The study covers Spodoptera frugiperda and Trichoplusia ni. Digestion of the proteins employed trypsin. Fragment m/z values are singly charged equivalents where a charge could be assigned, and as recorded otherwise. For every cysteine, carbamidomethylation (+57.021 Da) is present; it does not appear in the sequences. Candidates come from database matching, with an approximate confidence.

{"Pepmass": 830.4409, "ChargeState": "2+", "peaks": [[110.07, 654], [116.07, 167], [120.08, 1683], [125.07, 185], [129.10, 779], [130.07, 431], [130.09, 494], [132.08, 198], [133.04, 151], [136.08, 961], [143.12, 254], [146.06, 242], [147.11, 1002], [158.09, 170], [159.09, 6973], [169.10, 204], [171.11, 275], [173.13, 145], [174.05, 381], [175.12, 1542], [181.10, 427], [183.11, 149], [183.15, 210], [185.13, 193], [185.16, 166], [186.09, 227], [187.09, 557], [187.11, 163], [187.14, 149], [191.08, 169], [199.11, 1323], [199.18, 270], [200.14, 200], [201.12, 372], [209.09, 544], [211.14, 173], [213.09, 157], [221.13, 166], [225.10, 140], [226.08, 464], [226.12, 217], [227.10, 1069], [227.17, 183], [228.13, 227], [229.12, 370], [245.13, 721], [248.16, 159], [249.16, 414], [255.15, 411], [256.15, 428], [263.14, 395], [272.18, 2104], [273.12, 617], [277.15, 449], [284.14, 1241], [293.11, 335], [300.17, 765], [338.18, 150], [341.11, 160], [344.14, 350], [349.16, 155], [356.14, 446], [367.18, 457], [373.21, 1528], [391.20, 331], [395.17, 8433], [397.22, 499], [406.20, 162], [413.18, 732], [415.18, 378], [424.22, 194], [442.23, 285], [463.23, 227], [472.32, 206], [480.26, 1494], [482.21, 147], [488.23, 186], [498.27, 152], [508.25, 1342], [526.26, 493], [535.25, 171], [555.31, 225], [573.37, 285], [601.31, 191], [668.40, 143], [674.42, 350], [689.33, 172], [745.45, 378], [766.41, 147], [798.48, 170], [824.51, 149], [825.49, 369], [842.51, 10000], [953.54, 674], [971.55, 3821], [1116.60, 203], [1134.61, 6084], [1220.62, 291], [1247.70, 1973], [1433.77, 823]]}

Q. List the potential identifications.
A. EPWLYEPATTALLR (prob. 0.99)

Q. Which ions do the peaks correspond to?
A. imm Y (136.08), y1-NH3+ (158.09), imm W (159.09), internal PA (169.10), y1+ (175.12), internal AL (185.13), a2+ (199.11), internal LL-CO (199.18), b2-H2O+ (209.09), b2+ (227.10), internal LL (227.17), internal LY-CO (249.16), internal PW-CO (256.15), internal WL-CO (272.18), internal LY (277.15), internal PW (284.14), internal YE (293.11), internal WL (300.17), b3-H2O+ (395.17), internal PWL (397.22), b3+ (413.18), internal PATTA (442.23), internal WLY (463.23), y4+ (472.32), a4+ (498.27), b4-H2O+ (508.25), b4+ (526.26), internal PATTAL (555.31), y5+ (573.37), y6+ (674.42), b5+ (689.33), y7+ (745.45), y8-NH3+ (825.49), y8+ (842.51), y9-H2O+ (953.54), y9+ (971.55), y10-H2O+ (1116.60), y10+ (1134.61), y11+ (1247.70), y12+ (1433.77)

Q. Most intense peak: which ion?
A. Identity of m/z 842.51: y8+ - the last 8 residues (PATTALLR), charge 1+.

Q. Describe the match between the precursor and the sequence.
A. The calculated m/z is 830.4407, so the error is +0.3 ppm.

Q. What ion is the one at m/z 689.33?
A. The peak at m/z 689.33 is the ion b5+, which here means the first 5 residues (EPWLY), charge 1+.